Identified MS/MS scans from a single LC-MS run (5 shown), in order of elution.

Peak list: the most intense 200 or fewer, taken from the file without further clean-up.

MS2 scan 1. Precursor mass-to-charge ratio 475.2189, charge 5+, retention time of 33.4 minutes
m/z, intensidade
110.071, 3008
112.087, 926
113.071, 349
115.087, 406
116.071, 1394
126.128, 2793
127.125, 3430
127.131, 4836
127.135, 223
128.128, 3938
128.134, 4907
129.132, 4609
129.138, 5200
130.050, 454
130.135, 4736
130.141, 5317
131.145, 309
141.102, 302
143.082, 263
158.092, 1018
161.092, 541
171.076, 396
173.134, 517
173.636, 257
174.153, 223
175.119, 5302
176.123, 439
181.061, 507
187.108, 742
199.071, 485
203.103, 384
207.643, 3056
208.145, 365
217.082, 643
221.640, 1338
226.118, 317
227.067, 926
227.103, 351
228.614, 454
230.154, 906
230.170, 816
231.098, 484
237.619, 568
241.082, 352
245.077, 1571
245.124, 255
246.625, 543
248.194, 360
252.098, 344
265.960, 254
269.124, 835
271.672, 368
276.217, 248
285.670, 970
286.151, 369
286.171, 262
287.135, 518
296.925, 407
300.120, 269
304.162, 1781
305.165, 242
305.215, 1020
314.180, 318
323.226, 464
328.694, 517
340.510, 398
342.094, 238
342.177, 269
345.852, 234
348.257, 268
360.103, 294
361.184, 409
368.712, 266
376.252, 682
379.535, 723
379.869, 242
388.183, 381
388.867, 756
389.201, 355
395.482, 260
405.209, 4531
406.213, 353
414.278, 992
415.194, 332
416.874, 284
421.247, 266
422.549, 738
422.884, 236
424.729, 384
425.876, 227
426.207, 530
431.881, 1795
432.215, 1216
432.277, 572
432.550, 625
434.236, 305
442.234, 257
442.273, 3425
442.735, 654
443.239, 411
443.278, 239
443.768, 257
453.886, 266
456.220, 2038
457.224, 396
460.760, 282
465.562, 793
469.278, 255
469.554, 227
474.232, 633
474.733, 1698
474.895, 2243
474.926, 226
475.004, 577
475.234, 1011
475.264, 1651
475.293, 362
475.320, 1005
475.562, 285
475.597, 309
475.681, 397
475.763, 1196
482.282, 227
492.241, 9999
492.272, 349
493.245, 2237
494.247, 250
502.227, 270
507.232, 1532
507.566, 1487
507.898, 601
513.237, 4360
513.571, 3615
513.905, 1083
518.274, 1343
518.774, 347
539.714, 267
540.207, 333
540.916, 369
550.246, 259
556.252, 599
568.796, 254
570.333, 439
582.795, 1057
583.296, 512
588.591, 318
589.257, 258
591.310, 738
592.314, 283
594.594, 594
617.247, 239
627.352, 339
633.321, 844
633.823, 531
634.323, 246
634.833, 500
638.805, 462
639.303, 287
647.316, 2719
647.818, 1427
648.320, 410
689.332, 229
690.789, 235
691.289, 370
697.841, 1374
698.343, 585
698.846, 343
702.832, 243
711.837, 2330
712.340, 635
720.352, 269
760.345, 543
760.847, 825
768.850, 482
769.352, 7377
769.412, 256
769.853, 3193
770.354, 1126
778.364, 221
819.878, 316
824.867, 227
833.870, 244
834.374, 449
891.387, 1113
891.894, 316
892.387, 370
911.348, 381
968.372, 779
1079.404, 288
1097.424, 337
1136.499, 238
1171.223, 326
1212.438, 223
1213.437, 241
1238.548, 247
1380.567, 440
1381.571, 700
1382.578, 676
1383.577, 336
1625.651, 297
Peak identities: y1 = 175.119, y2 = 304.162, y3 = 405.209, y4 = 492.241, y4^2+ = 246.625, y5 = 591.310, b1 = 442.273, b1^2+ = 221.640, b2 = 570.333, b2^2+ = 285.670, b3 = 627.352, b3^2+ = 314.180, b5^2+ = 460.760, b6^2+ = 518.274, b6^3+ = 345.852, b7^2+ = 582.795, b7^3+ = 388.867, b8^2+ = 647.316, b8^3+ = 431.881, b9^2+ = 711.837, b10^2+ = 769.352, b10^3+ = 513.237, b11^2+ = 833.870, b11^3+ = 556.252, b12^2+ = 891.387, b12^3+ = 594.594, y1-NH3 = 158.092, y2-H2O = 286.151, y2-NH3 = 287.135, y3-NH3 = 388.183, y4-H2O = 474.232, y4-H2O^2+ = 237.619, b8-NH3^2+ = 638.805, b9-H2O^2+ = 702.832, b10-H2O^2+ = 760.345, b11-H2O^2+ = 824.867, a1 = 414.278, int(VS) = 187.108, int(TE-CO) = 203.103, int(DE-CO) = 217.082, int(DE-H2O) = 227.067, int(TE) = 231.098, int(DE) = 245.077, int(DED-H2O) = 342.094, int(DED) = 360.103, Imm-H = 110.071, Imm-R-NH3 = 112.087, cleaved tag = 305.215, tag reporter = 126.128, tag reporter = 127.125, tag reporter = 127.131, tag reporter = 127.135, tag reporter = 128.128, tag reporter = 128.134, tag reporter = 129.132, tag reporter = 129.138, tag reporter = 130.135, tag reporter = 130.141, tag reporter = 131.145, y1 13C = 176.123, b2^2+ 13C = 286.171, y2 13C = 305.165, b7^3+ 13C = 389.201, y3 13C = 406.213, b8^3+ 13C = 432.215, b8^3+ 13C2 = 432.550, b1 13C = 443.278, y4 13C = 493.245, y4 13C2 = 494.247, b10^3+ 13C = 513.571, b10^3+ 13C2 = 513.905, b6^2+ 13C = 518.774, b7^2+ 13C = 583.296, y5 13C = 592.314, b8-NH3^2+ 13C = 639.303, b8^2+ 13C = 647.818, b8^2+ 13C2 = 648.320, b9^2+ 13C = 712.340, b10-H2O^2+ 13C = 760.847, b10^2+ 13C = 769.853, b10^2+ 13C2 = 770.354, b11^2+ 13C = 834.374, b12^2+ 13C = 891.894
Rank 1: [TMTpro]-HQGHRDEEEDEDVSTER, 0.99
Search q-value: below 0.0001
Protein's organism: Homo sapiens
Stretches of unproven order: H4-R5

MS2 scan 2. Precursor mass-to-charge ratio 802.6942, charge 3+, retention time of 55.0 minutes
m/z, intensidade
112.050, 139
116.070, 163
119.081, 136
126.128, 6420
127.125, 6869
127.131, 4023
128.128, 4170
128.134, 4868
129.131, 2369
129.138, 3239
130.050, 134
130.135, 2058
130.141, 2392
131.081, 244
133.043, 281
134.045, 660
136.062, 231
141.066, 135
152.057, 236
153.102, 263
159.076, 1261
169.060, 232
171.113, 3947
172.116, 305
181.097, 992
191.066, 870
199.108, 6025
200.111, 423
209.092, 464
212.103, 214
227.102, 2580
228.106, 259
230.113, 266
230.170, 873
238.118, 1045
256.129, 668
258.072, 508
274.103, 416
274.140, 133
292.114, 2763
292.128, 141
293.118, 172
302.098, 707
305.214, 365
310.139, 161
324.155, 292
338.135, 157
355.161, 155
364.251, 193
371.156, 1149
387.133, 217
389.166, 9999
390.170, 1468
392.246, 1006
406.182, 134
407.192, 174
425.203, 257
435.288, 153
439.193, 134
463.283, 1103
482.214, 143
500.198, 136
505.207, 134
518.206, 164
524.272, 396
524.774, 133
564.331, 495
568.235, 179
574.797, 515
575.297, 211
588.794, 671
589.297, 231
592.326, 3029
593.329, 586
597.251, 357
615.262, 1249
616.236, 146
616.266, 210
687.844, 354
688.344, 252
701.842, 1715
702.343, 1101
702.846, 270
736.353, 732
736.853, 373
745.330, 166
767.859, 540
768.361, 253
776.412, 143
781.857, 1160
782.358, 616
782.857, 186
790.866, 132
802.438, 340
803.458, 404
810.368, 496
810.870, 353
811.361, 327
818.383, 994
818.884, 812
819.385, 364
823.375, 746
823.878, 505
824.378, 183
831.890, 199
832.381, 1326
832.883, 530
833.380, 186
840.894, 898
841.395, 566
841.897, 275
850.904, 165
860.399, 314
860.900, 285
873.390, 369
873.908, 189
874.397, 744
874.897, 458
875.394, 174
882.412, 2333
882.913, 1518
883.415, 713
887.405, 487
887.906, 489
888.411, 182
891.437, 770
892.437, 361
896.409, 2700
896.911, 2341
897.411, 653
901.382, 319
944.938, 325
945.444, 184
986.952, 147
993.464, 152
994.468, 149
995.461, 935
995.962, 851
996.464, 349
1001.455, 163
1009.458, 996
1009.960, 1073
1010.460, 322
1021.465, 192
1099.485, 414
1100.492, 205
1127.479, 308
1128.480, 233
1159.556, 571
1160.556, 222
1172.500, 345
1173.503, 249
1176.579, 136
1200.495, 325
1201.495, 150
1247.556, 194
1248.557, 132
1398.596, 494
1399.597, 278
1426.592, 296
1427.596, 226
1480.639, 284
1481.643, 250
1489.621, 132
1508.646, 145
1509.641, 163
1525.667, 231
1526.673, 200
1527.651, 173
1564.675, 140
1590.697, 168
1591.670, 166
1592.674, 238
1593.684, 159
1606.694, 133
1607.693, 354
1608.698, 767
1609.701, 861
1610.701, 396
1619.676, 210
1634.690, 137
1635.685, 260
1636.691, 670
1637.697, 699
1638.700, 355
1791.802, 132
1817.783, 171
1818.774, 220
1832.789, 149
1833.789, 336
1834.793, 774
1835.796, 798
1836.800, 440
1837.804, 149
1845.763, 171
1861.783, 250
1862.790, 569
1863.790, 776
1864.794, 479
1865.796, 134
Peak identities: y2 = 191.066, y3 = 292.114, y4 = 389.166, y5 = 518.206, y6 = 615.262, b1 = 392.246, b2 = 463.283, b3 = 592.326, b5 = 776.412, b6 = 891.437, b7^2+ = 524.272, b8 = 1176.579, b8^2+ = 588.794, b10^2+ = 701.842, b11^2+ = 781.857, b12^2+ = 832.381, b13 = 1791.802, b13^2+ = 896.409, b14^2+ = 944.938, b15^2+ = 1009.458, y3-H2O = 274.103, y4-H2O = 371.156, y5-H2O = 500.198, y6-H2O = 597.251, b8-NH3 = 1159.556, b12-H2O^2+ = 823.375, b13-H2O^2+ = 887.405, a1 = 364.251, a2 = 435.288, a3 = 564.331, int(TG-CO) = 131.081, int(TG-H2O) = 141.066, int(TG) = 159.076, int(PT-CO) = 171.113, int(PT-H2O) = 181.097, int(PT) = 199.108, int(EP-H2O) = 209.092, int(TQ-H2O) = 212.103, int(EP) = 227.102, int(TQ) = 230.113, int(PTG-H2O) = 238.118, int(PTG) = 256.129, int(PEP) = 324.155, int(QPE) = 355.161, int(PEC[Carbamidomethyl]) = 387.133, int(PEPT) = 425.203, int(PEC[Carbamidomethyl]TQ) = 616.236, Imm-C(cam) = 133.043, cleaved tag = 305.214, tag reporter = 126.128, tag reporter = 127.125, tag reporter = 127.131, tag reporter = 128.128, tag reporter = 128.134, tag reporter = 129.131, tag reporter = 129.138, tag reporter = 130.135, tag reporter = 130.141, int(PT-CO) 13C = 172.116, int(PT) 13C = 200.111, int(EP) 13C = 228.106, y3 13C = 293.118, y4 13C = 390.170, b7^2+ 13C = 524.774, b8^2+ 13C = 589.297, b3 13C = 593.329, y6 13C = 616.266, b10^2+ 13C = 702.343, b10^2+ 13C2 = 702.846, b11^2+ 13C = 782.358, b11^2+ 13C2 = 782.857, b12-H2O^2+ 13C = 823.878, b12-H2O^2+ 13C2 = 824.378, b12^2+ 13C = 832.883, b12^2+ 13C2 = 833.380, b13-H2O^2+ 13C = 887.906, b13-H2O^2+ 13C2 = 888.411, b6 13C = 892.437, b13^2+ 13C = 896.911, b13^2+ 13C2 = 897.411, b14^2+ 13C = 945.444, b15^2+ 13C = 1009.960, b15^2+ 13C2 = 1010.460, b8-NH3 13C = 1160.556
Rank 1: [TMTpro]-SAEPSDREPEC[Carbamidomethyl]TQPEPTGD, 0.99
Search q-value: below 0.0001
Protein's organism: Homo sapiens
Stretches of unproven order: P4-S5, P9-E10, G18-D19

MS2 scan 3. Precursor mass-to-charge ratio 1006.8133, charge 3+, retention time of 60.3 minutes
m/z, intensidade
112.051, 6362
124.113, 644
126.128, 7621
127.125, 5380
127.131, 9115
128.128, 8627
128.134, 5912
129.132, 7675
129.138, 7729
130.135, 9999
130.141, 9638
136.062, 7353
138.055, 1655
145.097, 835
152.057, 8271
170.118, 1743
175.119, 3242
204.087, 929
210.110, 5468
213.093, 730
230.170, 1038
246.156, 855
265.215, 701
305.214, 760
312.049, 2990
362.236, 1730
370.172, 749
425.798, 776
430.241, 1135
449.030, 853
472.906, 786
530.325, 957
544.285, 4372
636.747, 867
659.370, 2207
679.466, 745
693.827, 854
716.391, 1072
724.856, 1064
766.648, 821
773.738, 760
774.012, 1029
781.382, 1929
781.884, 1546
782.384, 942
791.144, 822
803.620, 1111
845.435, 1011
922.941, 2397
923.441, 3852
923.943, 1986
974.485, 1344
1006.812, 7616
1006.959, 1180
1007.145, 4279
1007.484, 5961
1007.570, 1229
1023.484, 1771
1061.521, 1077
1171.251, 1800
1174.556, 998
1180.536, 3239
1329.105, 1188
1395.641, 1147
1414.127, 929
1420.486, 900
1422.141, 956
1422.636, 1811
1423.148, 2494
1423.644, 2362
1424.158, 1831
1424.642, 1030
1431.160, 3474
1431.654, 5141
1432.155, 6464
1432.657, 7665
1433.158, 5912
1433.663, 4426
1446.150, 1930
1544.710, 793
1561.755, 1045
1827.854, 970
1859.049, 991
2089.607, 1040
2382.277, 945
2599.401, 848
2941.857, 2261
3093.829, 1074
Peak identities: y1 = 175.119, y2 = 246.156, y4 = 430.241, y6 = 544.285, y11 = 1061.521, y15 = 1561.755, y15^2+ = 781.382, y18^2+ = 922.941, y23^2+ = 1180.536, y26^2+ = 1329.105, b1 = 362.236, b3 = 530.325, b4 = 659.370, b5 = 716.391, b6 = 845.435, b7 = 974.485, b9 = 1174.556, y18-NH3 = 1827.854, p^3+ = 1006.812, cleaved tag = 305.214, tag reporter = 126.128, tag reporter = 127.125, tag reporter = 127.131, tag reporter = 128.128, tag reporter = 128.134, tag reporter = 129.132, tag reporter = 129.138, tag reporter = 130.135, tag reporter = 130.141, y15^2+ 13C = 781.884, y15^2+ 13C2 = 782.384, y18^2+ 13C = 923.441, y18^2+ 13C2 = 923.943, p^3+ 13C = 1007.145, p^3+ 13C2 = 1007.484
Rank 1: [TMTpro]-GPAEGEEAEPADRSQESSTLEGGPSAR, 0.99
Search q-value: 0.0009
Protein's organism: Homo sapiens
Stretches of unproven order: P2-A3, A8-E9, P10-D12, R13-E16, S17-E21, P24-S25

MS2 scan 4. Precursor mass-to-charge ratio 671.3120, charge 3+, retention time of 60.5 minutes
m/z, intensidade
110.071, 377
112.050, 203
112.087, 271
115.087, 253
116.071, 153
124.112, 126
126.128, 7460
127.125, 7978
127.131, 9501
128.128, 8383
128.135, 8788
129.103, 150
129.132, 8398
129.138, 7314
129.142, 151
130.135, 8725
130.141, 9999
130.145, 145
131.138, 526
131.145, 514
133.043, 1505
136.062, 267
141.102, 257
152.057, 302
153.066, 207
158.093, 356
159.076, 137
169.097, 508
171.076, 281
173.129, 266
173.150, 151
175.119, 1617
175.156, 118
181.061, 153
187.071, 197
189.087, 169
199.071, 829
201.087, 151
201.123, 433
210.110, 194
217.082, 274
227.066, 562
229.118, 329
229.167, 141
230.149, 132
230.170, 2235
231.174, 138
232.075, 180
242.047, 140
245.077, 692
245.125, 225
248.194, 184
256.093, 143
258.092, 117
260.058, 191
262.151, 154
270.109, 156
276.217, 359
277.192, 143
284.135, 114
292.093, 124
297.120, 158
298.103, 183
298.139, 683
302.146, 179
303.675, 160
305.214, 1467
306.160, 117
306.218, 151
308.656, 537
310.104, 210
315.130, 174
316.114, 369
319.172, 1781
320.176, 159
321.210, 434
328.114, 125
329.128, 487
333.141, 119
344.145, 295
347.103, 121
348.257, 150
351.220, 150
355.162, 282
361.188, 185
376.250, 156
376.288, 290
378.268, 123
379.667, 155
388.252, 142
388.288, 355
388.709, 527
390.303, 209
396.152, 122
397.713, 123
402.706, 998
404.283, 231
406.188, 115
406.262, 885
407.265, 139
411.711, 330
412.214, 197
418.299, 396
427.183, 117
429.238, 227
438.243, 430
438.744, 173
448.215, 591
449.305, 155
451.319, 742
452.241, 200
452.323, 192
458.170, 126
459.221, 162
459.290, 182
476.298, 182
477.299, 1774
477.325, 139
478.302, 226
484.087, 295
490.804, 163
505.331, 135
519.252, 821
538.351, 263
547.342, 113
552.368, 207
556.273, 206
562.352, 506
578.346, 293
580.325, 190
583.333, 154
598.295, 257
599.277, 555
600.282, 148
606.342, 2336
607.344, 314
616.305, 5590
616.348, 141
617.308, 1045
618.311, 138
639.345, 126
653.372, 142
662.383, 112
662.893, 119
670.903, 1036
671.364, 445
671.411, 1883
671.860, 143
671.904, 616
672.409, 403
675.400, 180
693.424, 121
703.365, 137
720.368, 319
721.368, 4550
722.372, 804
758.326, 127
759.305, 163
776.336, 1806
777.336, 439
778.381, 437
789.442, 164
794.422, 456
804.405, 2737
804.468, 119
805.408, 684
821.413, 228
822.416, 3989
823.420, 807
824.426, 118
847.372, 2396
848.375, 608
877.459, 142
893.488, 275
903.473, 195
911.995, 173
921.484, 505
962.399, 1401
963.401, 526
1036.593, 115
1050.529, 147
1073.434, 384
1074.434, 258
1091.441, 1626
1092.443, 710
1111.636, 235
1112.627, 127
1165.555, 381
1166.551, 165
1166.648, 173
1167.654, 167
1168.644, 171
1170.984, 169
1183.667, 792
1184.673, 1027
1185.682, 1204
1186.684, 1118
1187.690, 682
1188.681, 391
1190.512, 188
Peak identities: y1 = 175.119, y2 = 262.151, y3 = 319.172, y4 = 448.215, y5 = 519.252, y6 = 616.305, y6^2+ = 308.656, y7 = 776.336, y8 = 847.372, y9 = 962.399, y10 = 1091.441, y11 = 1190.512, b1 = 406.262, b2 = 477.299, b3 = 606.342, b4 = 721.368, b5 = 822.416, b6 = 921.484, b7 = 1050.529, b8 = 1165.555, y1-NH3 = 158.093, y2-NH3 = 245.125, y3-NH3 = 302.146, y6-H2O = 598.295, y6-NH3 = 599.277, y7-H2O = 758.326, y7-NH3 = 759.305, y7-H2O^2+ = 379.667, y10-H2O = 1073.434, b2-H2O = 459.290, b4-H2O = 703.365, b5-H2O = 804.405, b6-H2O = 903.473, a1 = 378.268, a2 = 449.305, a3 = 578.346, a5 = 794.422, a6 = 893.488, int(PA-CO) = 141.102, int(DA-CO) = 159.076, int(PA) = 169.097, int(TV-CO) = 173.129, int(DA) = 187.071, int(DT-CO) = 189.087, int(DT-H2O) = 199.071, int(AE) = 201.087, int(TV) = 201.123, int(DT) = 217.082, int(ED-H2O) = 227.066, int(VE) = 229.118, int(AC[Carbamidomethyl]) = 232.075, int(ED) = 245.077, int(C[Carbamidomethyl]P) = 258.092, int(AED-H2O) = 298.103, int(PAE) = 298.139, int(AED) = 316.114, int(AC[Carbamidomethyl]P) = 329.128, int(VED) = 344.145, int(DAC[Carbamidomethyl]) = 347.103, int(PAEG) = 355.162, int(C[Carbamidomethyl]PAE) = 458.170, Imm-R-NH3 = 112.087, Imm-C(cam) = 133.043, cleaved tag = 305.214, tag reporter = 126.128, tag reporter = 127.125, tag reporter = 127.131, tag reporter = 128.128, tag reporter = 128.135, tag reporter = 129.132, tag reporter = 129.138, tag reporter = 129.142, tag reporter = 130.135, tag reporter = 130.141, tag reporter = 130.145, tag reporter = 131.138, tag reporter = 131.145, cleaved tag 13C = 306.218, y3 13C = 320.176, b1 13C = 407.265, b2 13C = 478.302, y6-NH3 13C = 600.282, b3 13C = 607.344, y6 13C = 617.308, y6 13C2 = 618.311, b4 13C = 722.372, y7 13C = 777.336, b5-H2O 13C = 805.408, b5 13C = 823.420, b5 13C2 = 824.426, y8 13C = 848.375, y9 13C = 963.401, y10-H2O 13C = 1074.434, y10 13C = 1092.443, b8 13C = 1166.551
Rank 1: [TMTpro]-TAEDTVEDAC[Carbamidomethyl]PAEGSR, 0.99
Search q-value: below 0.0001
Protein's organism: Homo sapiens
Stretches of unproven order: none

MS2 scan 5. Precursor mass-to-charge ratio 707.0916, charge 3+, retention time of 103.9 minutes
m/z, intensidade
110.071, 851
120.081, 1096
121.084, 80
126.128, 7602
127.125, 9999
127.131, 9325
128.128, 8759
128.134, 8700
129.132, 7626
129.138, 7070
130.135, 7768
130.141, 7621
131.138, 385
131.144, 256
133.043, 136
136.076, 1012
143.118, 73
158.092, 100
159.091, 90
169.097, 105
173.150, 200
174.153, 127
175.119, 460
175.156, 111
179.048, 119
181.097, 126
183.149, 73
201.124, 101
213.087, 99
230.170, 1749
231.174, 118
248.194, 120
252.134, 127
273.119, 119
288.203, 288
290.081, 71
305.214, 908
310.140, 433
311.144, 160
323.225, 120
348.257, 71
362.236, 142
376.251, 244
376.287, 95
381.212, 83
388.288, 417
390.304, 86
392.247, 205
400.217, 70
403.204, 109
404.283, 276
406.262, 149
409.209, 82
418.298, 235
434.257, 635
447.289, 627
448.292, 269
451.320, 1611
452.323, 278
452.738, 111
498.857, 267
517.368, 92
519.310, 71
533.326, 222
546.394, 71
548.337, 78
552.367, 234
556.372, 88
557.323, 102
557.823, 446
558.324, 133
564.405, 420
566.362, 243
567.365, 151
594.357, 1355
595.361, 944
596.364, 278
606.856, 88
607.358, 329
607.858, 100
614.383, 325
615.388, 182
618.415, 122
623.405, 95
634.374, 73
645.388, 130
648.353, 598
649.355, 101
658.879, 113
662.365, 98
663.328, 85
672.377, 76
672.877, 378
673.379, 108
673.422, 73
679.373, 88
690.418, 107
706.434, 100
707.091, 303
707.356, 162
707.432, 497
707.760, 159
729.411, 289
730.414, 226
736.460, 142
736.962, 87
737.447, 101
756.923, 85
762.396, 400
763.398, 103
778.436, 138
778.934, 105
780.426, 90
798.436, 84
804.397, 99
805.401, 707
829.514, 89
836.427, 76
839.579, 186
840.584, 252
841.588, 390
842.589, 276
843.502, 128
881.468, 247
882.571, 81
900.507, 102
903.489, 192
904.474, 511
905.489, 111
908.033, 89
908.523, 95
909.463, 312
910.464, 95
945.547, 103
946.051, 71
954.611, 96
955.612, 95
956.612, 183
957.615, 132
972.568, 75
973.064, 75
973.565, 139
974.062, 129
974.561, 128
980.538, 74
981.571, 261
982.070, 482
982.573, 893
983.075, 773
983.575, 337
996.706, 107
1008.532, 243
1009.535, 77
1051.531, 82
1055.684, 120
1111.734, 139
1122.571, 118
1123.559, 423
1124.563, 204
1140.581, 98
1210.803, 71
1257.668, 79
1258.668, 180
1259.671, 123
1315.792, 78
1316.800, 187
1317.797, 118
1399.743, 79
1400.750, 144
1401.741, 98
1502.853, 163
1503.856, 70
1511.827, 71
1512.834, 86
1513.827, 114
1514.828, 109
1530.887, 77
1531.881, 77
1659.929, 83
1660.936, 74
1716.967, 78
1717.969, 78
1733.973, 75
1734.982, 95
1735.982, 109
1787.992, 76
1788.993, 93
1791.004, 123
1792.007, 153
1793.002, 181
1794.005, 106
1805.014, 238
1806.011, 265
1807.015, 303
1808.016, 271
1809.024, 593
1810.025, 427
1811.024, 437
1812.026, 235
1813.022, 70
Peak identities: y1 = 451.320, y2 = 564.405, y3 = 996.706, y3^2+ = 498.857, y4 = 1111.734, y4^2+ = 556.372, y5 = 1210.803, y7^2+ = 736.460, y9^2+ = 843.502, b1 = 434.257, b2 = 533.326, b3 = 648.353, b4 = 762.396, b5 = 909.463, b6 = 1008.532, b7 = 1123.559, b8^2+ = 778.436, y2-H2O = 546.394, a1 = 406.262, a5 = 881.468, a6 = 980.538, p^3+ = 707.091, Imm-F = 120.081, cleaved tag = 305.214, tag reporter = 126.128, tag reporter = 127.125, tag reporter = 127.131, tag reporter = 128.128, tag reporter = 128.134, tag reporter = 129.132, tag reporter = 129.138, tag reporter = 130.135, tag reporter = 130.141, tag reporter = 131.138, tag reporter = 131.144, Imm-F 13C = 121.084, y1 13C = 452.323, b3 13C = 649.355, p^3+ 13C = 707.432, y7^2+ 13C = 736.962, b4 13C = 763.398, b8^2+ 13C = 778.934, b5 13C = 910.464, b6 13C = 1009.535, b7 13C = 1124.563
Rank 1: [TMTpro]-EVDNFVDK[TMTpro]LK[TMTpro], 0.99
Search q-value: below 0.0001
Protein's organism: Homo sapiens
Stretches of unproven order: none
Further peaks fit a co-eluting peptide: [TMTpro]-VDGNDVFAVYNATK[TMTpro] (3+, m/z 707.72): b2 = 519.310, y2 = 552.367, y3 = 623.405, y4 = 737.447, b5 = 805.401, y5 = 900.507, b6 = 904.474, b7 = 1051.531, b8 = 1122.571

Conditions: The sample was sourced from Homo sapiens. The study asks how a gain-of-function mutation in the ubiquitin ligase adaptor KLHL24 causes heart failure. It compares patient-derived induced pluripotent stem cell cardiomyocytes carrying the mutation with gene-repaired isogenic controls by TMT proteomics, and patient left ventricle tissue with control tissue by label-free proteomics. Proteins were proteolysed with trypsin. The instrument was Orbitrap Exploris 480, and the fragmentation method was HCD.